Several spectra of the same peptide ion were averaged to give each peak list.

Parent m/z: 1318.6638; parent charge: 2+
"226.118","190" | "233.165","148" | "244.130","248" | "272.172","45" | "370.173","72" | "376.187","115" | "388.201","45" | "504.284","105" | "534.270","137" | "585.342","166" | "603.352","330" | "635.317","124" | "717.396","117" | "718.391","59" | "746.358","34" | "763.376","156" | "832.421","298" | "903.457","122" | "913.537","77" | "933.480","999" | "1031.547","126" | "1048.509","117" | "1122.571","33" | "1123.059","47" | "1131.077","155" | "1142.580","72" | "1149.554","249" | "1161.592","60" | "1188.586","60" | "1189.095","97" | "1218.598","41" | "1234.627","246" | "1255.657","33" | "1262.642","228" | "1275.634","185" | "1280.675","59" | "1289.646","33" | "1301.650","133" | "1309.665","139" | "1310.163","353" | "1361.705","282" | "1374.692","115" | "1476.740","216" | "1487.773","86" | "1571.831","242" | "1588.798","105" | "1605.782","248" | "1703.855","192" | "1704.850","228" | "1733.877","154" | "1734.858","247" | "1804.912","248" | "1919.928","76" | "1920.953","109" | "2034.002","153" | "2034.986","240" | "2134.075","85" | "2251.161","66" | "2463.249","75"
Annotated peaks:
- y4, 534.270
- y5, 635.317
- y6, 763.376
- y8, 933.480
- y9, 1048.509
- y10, 1149.554
- y11, 1262.642
- y12, 1361.705
- y13, 1476.740
- y14, 1605.782
- y15, 1733.877
- y16, 1804.912
- y17, 1919.928
- y18, 2034.002
- y20++, 1131.077
- y21++, 1188.586
- b3, 376.187
- b4, 504.284
- b5, 603.352
- b6, 717.396
- b7, 832.421
- b8, 903.457
- b9, 1031.547
- b11, 1275.634
- b12, 1374.692
- b13, 1487.773
- b15, 1703.855
- y3-NH3, 370.173
- y6-NH3, 746.358
- y20-NH3++, 1122.571
- b5-H2O, 585.342
- b10-H2O, 1142.580
- a2, 233.165
- parent-H2O++, 1309.665
- parent-NH3++, 1310.163
- int(DK), 244.130
- b6 M+1, 718.391
- y20-NH3++ M+1, 1123.059
- y21++ M+1, 1189.095
- b15 M+1, 1704.850
- y15 M+1, 1734.858
- y17 M+1, 1920.953
- y18 M+1, 2034.986
Putative peptide: FIDKVNDAKEDVLTDGIQTFPDR (prob. 99%)
Formula: C116H182N30O40 | Theoretical neutral mass: 2635.3130 Da | Explained intensity: 83%

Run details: The sample comes from Escherichia coli. Spectra were acquired by HCD fragmentation.